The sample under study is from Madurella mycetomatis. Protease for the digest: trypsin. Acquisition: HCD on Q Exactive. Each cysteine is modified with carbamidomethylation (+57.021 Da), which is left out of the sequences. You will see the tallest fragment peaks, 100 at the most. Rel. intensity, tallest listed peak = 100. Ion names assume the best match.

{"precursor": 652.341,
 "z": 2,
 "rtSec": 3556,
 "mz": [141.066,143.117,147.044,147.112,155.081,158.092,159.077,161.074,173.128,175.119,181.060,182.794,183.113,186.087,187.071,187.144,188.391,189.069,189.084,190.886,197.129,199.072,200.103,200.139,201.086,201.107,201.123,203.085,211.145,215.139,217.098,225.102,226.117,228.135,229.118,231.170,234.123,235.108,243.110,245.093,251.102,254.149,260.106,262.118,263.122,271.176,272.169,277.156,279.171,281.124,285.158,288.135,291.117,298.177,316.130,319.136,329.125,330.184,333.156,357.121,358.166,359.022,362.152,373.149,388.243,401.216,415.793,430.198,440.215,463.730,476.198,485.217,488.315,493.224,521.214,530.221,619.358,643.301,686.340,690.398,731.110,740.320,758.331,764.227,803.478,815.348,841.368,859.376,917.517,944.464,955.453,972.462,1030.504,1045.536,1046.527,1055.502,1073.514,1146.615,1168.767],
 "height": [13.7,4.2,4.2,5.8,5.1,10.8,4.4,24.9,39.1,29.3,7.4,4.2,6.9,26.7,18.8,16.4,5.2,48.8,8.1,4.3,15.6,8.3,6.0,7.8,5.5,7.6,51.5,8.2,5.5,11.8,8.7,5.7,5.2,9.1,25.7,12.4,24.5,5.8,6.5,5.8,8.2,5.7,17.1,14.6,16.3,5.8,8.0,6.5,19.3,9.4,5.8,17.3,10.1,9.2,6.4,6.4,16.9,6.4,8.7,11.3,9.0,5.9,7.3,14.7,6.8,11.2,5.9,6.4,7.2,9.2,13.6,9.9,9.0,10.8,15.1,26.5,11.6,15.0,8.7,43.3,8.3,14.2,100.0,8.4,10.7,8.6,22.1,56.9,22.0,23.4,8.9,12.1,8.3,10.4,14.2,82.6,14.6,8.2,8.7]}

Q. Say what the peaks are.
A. 231.170 = y2; 530.221 = b4; 643.301 = b5; 758.331 = b6; 859.376 = b7; 430.198 = b7²⁺; 972.462 = b8; 1073.514 = b9; 740.320 = b6-H2O; 841.368 = b7-H2O; 1055.502 = b9-H2O; 944.464 = a8

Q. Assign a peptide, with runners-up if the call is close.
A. EREDLDTLTVL
Reliability: 99%
Runners-up: -

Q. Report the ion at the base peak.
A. The peak at m/z 758.331 comes from b6, that is, the first 6 residues (EREDLD), charge 1+.

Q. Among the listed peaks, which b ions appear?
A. b4, b5, b6, b7, b8 and b9.

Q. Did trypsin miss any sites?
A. 1 left uncut: after R2.

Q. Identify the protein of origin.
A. Cytochrome b-c1 complex subunit 7 (MMYC01_201122, A0A175WE92), residues 112 to 122.